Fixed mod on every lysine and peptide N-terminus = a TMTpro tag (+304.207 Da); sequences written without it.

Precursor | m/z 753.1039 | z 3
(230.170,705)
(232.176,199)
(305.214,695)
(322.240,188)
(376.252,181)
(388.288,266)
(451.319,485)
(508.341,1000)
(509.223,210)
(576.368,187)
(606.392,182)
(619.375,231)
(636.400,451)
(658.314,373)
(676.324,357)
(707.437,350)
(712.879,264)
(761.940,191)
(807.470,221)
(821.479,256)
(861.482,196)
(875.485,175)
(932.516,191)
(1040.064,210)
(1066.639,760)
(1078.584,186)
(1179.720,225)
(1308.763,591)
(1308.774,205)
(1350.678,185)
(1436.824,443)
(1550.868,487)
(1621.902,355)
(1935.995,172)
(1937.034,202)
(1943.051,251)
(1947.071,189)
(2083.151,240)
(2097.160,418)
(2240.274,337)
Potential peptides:
  AKEELEQNAQGK (very strong, 99%)
PTMs: only the fixed ones; Source protein: Cardiomyopathy-associated protein 5 (Cmya5, Q70KF4); Neutral mass: 2256.290 Da
Assigned peaks: tag ion at 305.214, b_1+ at 376.252, y_1+ at 451.319, y_2+ at 508.341, y_3-NH3+ at 619.375, y_3+ at 636.400, y_4+ at 707.437, y_5+ at 821.479, b_10++ at 875.485, y_6-NH3+ at 932.516, b_4+ at 1066.639, y_7+ at 1078.584, b_5+ at 1179.720, b_6+ at 1308.763, b_7+ at 1436.824, b_8+ at 1550.868, b_9+ at 1621.902

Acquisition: Biological source: Mus musculus. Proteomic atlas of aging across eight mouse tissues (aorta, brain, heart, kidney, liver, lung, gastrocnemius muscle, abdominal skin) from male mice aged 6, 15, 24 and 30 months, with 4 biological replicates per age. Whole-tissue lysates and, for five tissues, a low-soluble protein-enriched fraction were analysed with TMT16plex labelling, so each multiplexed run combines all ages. The digesting enzyme was trypsin. Instrument used: Orbitrap Fusion Lumos.